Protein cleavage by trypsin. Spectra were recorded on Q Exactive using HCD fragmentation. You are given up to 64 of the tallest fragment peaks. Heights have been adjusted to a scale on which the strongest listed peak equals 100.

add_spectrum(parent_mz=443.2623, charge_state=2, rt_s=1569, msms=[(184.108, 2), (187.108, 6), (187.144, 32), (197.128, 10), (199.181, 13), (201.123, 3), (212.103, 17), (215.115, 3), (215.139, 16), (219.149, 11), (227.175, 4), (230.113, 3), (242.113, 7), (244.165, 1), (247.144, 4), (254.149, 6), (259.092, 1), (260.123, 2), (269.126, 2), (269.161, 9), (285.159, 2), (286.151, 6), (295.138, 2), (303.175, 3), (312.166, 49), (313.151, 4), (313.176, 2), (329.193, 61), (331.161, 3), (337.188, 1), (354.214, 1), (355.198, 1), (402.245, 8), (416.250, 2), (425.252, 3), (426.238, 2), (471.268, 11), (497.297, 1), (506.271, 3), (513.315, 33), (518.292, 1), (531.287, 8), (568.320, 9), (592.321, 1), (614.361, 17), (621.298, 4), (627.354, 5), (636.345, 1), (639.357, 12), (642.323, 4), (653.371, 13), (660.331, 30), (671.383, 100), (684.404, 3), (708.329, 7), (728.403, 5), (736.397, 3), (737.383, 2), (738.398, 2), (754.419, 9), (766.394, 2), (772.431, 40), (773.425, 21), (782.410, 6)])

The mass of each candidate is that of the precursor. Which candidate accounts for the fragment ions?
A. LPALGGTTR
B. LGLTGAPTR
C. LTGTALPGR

C, which is LTGTALPGR. Matched b and y fragment ions: 1 for A, 1 for B and 6 for C.

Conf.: high
Explained peaks: 187.14 (a2); 197.13 (b2-18); 212.10 (internal-GTA-18); 215.12 (y2-17); 215.14 (b2); 230.11 (internal-GTA); 242.11 (internal-TGT-18); 244.17 (a3); 254.15 (b3-18); 260.12 (internal-TGT); 312.17 (y3-17); 329.19 (y3); 331.16 (internal-TGTA); 355.20 (b4-18); 425.25 (y4-17); 426.24 (b5-18); 513.32 (y5); 614.36 (y6); 653.37 (y7-18); 671.38 (y7); 754.42 (y8-18); 772.43 (y8)